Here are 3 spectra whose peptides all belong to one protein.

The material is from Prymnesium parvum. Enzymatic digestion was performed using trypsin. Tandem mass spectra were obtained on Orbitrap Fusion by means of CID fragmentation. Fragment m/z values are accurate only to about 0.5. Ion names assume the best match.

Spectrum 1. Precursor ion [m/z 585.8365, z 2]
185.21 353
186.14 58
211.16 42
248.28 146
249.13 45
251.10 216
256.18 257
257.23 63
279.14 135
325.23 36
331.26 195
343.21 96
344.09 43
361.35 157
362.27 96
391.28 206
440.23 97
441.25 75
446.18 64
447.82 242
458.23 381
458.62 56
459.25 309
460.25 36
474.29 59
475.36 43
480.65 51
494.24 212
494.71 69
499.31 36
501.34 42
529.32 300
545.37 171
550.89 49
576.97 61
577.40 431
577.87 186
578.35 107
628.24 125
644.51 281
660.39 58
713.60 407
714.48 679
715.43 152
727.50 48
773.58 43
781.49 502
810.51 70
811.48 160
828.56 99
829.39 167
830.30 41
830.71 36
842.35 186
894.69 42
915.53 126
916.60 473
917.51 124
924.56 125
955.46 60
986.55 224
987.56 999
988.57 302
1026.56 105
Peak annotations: 185.21 -> b2; 248.28 -> y2; 256.18 -> b3; 325.23 -> b4-H2O; 343.21 -> b4; 361.35 -> y3; 440.23 -> b5-H2O; 458.23 -> b5; 474.29 -> y4; 494.24 -> y10++; 545.37 -> y5; 576.97 -> p-H2O++; 713.60 -> y7; 811.48 -> y8-NH3; 828.56 -> y8; 915.53 -> y9; 986.55 -> y10
Best hit: ALASDPAALITK
Assignment confidence: near certain, 99%

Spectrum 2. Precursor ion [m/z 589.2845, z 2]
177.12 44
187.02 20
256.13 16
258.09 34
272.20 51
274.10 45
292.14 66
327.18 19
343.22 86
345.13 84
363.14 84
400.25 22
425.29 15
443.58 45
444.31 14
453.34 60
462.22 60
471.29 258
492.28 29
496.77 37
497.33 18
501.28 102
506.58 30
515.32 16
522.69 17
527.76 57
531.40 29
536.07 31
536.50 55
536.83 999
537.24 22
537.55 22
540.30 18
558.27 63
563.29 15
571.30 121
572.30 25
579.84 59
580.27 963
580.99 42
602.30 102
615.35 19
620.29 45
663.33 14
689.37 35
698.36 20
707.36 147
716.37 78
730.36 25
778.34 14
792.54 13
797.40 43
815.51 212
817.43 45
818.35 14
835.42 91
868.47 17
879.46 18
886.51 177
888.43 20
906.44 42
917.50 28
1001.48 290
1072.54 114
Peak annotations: 177.12 -> y2; 272.20 -> b3; 274.10 -> y3-H2O; 292.14 -> y3; 343.22 -> b4; 345.13 -> y4-H2O; 363.14 -> y4; 400.25 -> b5; 453.34 -> b6-H2O; 462.22 -> y5; 471.29 -> b6; 540.30 -> b7-H2O; 558.27 -> b7; 563.29 -> y6; 580.27 -> p-H2O++; 602.30 -> y7-H2O; 615.35 -> b8; 620.29 -> y7; 689.37 -> y8-H2O; 698.36 -> b9-H2O; 707.36 -> y8; 716.37 -> b9; 797.40 -> b10-H2O; 815.51 -> b10; 817.43 -> y10-H2O; 818.35 -> y10-H2O M+1; 835.42 -> y10; 868.47 -> b11-H2O; 886.51 -> b11; 888.43 -> y11-H2O; 906.44 -> y11; 1001.48 -> b12; 1072.54 -> b13
Best hit: TGLAGASGTVADAS
Assignment confidence: near certain, 99%

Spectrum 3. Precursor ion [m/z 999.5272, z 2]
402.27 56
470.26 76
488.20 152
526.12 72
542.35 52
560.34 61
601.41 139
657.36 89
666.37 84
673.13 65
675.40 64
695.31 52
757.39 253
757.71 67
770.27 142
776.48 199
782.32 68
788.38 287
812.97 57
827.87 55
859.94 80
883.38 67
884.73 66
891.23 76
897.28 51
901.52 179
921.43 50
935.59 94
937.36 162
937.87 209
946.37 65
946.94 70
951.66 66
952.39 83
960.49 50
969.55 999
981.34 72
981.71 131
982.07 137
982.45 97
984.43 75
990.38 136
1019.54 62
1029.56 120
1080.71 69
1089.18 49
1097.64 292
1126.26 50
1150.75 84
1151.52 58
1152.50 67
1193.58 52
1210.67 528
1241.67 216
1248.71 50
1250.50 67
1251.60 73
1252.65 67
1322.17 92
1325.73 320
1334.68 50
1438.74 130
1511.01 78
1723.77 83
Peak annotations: 470.26 -> y4-H2O; 488.20 -> y4; 542.35 -> b5-H2O; 560.34 -> b5; 757.39 -> y7; 770.27 -> b7-H2O; 788.38 -> b7; 883.38 -> b8-H2O; 901.52 -> b8; 951.66 -> y9-H2O; 969.55 -> y9; 990.38 -> p-H2O++; 1029.56 -> b9; 1080.71 -> y10-NH3; 1097.64 -> y10; 1210.67 -> y11; 1241.67 -> b11; 1325.73 -> y12; 1438.74 -> y13; 1723.77 -> b16
Best hit: LMEGELDLKPDLGVNVQK
Assignment confidence: near certain, 99%

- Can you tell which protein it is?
  Uncharacterized protein (AB1Y20_000018, A0AB34K4N4).

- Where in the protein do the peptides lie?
  LMEGELDLKPDLGVNVQK (239-256), ALASDPAALITK (316-327), TGLAGASGTVADAS (375-388).

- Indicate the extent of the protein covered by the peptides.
  covered=44; length=388 residues; coverage=11%